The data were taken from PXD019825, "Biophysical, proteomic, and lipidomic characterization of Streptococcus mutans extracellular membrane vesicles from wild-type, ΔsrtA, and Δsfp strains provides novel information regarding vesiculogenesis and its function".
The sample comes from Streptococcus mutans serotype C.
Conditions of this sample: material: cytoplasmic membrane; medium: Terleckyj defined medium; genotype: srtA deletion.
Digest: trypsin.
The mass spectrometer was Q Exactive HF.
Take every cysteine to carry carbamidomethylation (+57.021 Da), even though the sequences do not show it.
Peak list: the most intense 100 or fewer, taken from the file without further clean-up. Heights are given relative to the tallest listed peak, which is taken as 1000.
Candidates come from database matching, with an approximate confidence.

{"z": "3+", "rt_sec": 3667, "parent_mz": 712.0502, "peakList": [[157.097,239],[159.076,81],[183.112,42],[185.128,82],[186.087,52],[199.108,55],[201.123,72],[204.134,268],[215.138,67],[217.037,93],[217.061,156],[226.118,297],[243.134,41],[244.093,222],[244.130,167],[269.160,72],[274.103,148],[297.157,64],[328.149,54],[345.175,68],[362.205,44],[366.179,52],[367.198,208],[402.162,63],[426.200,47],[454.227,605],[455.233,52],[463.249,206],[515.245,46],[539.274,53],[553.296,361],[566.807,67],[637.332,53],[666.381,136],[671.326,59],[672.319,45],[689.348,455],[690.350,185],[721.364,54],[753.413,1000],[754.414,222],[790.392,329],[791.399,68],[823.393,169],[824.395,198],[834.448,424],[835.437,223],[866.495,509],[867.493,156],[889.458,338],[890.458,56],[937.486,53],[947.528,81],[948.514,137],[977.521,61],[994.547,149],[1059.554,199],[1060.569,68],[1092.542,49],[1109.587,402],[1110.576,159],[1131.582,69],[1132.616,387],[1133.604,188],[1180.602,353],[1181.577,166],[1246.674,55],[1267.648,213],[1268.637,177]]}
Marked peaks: 185.128: b2; 244.130: y2-NH3; 328.149: internal TPE; 345.175: y6^2; 362.205: y3; 366.179: internal IHD; 463.249: y4; 566.807: b11^2; 671.326: y6-H2O; 672.319: y6-NH3; 689.348: y6; 690.350: y6+i; 790.392: y7; 791.399: y7+i; 834.448: b8; 889.458: y8; 890.458: y8+i; 937.486: b18^2; 947.528: b9; 1059.554: y10; 1132.616: b11
Top candidate: IAVIHDGQIQGIVTPETTNK (strong, 90%)
Calculated monoisotopic mass: 2133.1430 Da | Mass error: -6.7 ppm | Share of listed intensity explained: 29% | Cleavages seen: 11 of 19 | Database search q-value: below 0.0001 | Protein's organism: Streptococcus mutans | Measured neutral mass: 2133.129 Da | Residues the ladder does not order: I1-A2, V3-Q8, P15-E16, N19-K20